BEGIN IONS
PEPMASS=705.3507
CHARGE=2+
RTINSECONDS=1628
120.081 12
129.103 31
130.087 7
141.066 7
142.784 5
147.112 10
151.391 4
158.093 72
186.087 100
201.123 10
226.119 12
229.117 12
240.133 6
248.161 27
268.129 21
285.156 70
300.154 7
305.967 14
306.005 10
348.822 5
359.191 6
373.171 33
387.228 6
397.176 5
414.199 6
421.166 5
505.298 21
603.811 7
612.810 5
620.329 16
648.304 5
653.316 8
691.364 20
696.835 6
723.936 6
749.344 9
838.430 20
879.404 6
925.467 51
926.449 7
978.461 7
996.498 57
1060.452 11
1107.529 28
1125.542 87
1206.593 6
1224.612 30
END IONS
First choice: NAVEASFADKETK [firm]
Modified residues: none | Mass error: +2.4 ppm | Cleavages seen: 10 of 12 | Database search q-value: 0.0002 | Source protein: Adenosine deaminase (add, Q186V5) | Organism: Clostridioides difficile | Observed mass: 1408.687 Da | Residues whose order the peaks leave open: N1-A2, K10-E11
Ion assignments: y1 at 147.112, y2 at 248.161, y4 at 505.298, y5 at 620.329, y6 at 691.364, y7 at 838.430, y8 at 925.467, y9 at 996.498, y10 at 1125.542, y11 at 1224.612, y11^2+ at 612.810, b2 at 186.087, b3 at 285.156, b4 at 414.199, y1-H2O at 129.103, y1-NH3 at 130.087, y3-H2O at 359.191, y10-H2O at 1107.529, y11-H2O at 1206.593, b3-NH3 at 268.129, b4-NH3 at 397.176, a2 at 158.093, precursor-NH3^2+ at 696.835, int(VE-CO) at 201.123, int(VE) at 229.117, int(AVE) at 300.154, int(DKE) at 373.171, immonium F at 120.081

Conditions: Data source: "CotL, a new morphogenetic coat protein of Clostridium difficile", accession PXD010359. This one is from Clostridioides difficile 630. Sample conditions: strain: 630; material: spores; extract: total spore proteins, urea 8 M. Peptides were produced with trypsin as the protease. Instrument: Q Exactive HF; fragmentation: HCD.